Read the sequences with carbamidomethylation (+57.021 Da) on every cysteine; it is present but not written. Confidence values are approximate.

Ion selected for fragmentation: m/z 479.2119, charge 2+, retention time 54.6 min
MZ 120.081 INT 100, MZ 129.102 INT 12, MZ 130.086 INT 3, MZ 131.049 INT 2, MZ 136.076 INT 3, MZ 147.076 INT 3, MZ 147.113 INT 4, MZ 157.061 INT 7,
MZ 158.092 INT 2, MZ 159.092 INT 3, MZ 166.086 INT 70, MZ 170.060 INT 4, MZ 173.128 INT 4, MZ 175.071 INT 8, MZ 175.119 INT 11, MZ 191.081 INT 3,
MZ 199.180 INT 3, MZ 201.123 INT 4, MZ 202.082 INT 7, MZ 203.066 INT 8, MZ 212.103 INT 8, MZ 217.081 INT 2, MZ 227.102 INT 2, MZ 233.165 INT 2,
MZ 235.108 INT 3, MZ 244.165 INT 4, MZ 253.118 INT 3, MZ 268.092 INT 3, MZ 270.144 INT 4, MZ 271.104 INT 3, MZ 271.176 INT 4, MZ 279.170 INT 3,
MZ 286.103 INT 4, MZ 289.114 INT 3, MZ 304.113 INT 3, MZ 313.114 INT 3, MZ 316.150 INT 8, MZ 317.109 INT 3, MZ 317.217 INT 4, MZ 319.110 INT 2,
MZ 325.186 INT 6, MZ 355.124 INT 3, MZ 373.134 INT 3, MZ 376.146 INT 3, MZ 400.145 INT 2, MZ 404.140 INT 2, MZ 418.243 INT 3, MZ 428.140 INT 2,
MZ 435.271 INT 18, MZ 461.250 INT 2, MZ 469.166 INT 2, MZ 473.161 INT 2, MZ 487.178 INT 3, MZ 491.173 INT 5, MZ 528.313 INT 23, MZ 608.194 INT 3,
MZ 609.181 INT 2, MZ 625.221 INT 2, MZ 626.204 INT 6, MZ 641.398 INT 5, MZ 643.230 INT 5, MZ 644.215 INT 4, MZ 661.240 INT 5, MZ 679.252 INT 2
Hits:
1. SSNSDTSIF 0.99
Modified residues: none; Elemental formula: C39H60N10O18; Calculated mass: 956.4087 Da; Share of listed intensity explained: 56%; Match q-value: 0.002; Measured neutral mass: 956.409 Da; Cleavage: one end was not made by the enzyme
Matched peaks:
166.09,y1+
279.17,y2+
175.07,b2+
289.11,b3+
376.15,b4+
491.17,b5+
679.25,b7+
157.06,b2-H2O+
271.10,b3-H2O+
473.16,b5-H2O+
661.24,b7-H2O+
147.08,a2+
173.13,int(SI-CO)
201.12,int(SI)
202.08,int(SN)
203.07,int(SD)
217.08,int(DT)
286.10,int(SDT-H2O)
304.11,int(SDT)
317.11,int(NSD)
404.14,int(SNSD)
120.08,immonium F

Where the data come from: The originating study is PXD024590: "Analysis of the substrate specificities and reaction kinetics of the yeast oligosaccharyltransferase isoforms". Sample from Saccharomyces cerevisiae. Conditions of this sample: strain: BY4742 derivative; material: purified oligosaccharyltransferase complex; genotype: OST3 complex only (ost6 deletion, OST3 overexpression, OST4-1D4 tag); extract: tryptic peptides, EndoH deglycosylated. Digest: trypsin. MS instrument: Q Exactive | fragmentation: HCD.